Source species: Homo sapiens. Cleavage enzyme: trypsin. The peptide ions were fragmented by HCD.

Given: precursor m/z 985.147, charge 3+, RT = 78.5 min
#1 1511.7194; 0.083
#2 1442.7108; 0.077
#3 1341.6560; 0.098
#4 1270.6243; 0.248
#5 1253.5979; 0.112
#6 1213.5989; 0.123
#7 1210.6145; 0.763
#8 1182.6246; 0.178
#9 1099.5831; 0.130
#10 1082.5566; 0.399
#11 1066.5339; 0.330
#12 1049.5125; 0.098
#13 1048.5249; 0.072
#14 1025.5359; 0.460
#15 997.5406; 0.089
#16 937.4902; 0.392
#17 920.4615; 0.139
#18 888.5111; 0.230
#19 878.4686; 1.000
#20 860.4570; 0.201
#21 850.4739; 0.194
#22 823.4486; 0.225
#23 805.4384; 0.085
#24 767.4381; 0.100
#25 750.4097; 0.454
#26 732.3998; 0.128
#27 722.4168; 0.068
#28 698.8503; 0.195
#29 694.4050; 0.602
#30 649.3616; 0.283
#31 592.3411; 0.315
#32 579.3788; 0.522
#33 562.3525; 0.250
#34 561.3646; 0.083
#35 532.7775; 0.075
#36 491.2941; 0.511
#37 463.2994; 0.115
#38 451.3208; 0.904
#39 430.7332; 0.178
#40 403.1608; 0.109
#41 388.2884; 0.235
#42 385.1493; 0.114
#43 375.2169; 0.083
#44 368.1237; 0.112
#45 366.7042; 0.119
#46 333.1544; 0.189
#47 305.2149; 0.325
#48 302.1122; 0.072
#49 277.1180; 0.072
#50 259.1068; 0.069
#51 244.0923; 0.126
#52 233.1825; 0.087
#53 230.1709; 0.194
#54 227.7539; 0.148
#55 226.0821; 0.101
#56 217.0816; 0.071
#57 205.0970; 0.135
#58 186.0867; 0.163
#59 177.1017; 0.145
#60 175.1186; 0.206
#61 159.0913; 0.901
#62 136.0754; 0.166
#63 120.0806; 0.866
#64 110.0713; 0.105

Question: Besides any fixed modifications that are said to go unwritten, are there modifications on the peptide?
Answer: Yes, the following: a TMTpro tag on the N-terminus and a TMTpro tag on K20.

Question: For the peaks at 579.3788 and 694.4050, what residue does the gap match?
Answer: Difference 115.0262, in line with aspartate (D) (residue mass 115.0269).

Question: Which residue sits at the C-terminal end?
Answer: K = lysine.

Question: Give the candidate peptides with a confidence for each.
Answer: (+304.21)-WTGTQFGQWDTAGFENEDQK(+304.21) (secure, 99%)

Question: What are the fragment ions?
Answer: {"Imm-F": 120.0806, "Imm-W": 159.0913, "int(FG-28)": 177.1017, "int(GQ)": 186.0867, "int(FG)": 205.0970, "int(DT)": 217.0816, "int(EN-18)": 226.0821, "int(EN)": 244.0923, "int(FE-18)": 259.1068, "int(FE)": 277.1180, "int(WD)": 302.1122, "tag ion": 305.2149, "int(QFG)": 333.1544, "int(WDT-18)": 385.1493, "int(WDT)": 403.1608, "y1": 451.3208, "a1": 463.2994, "b1": 491.2941, "y2-18": 561.3646, "y2-17": 562.3525, "y2": 579.3788, "b2": 592.3411, "b3": 649.3616, "y3": 694.4050, "a4": 722.4168, "b4-18": 732.3998, "b4": 750.4097, "y4-18": 805.4384, "y4": 823.4486, "a5": 850.4739, "b5-18": 860.4570, "b5": 878.4686, "y5-17": 920.4615, "y5": 937.4902, "a6": 997.5406, "b6": 1025.5359, "y6-18": 1048.5249, "y6-17": 1049.5125, "y6": 1066.5339, "b7": 1082.5566, "a8": 1182.6246, "b8": 1210.6145, "y7": 1213.5989, "y8-17": 1253.5979, "y8": 1270.6243, "y9": 1341.6560, "y10": 1442.7108, "b10": 1511.7194}

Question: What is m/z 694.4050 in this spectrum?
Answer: The peak at m/z 694.4050 belongs to y3, i.e. the last 3 residues (DQK), charge 1+.

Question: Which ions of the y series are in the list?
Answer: y1, y2, y3, y4, y5, y6, y7, y8, y9 and y10.

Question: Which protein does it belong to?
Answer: Lysine-rich nucleolar protein 1 (KNOP1, Q1ED39), residues 354 to 373.

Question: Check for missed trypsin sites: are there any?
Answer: There are none.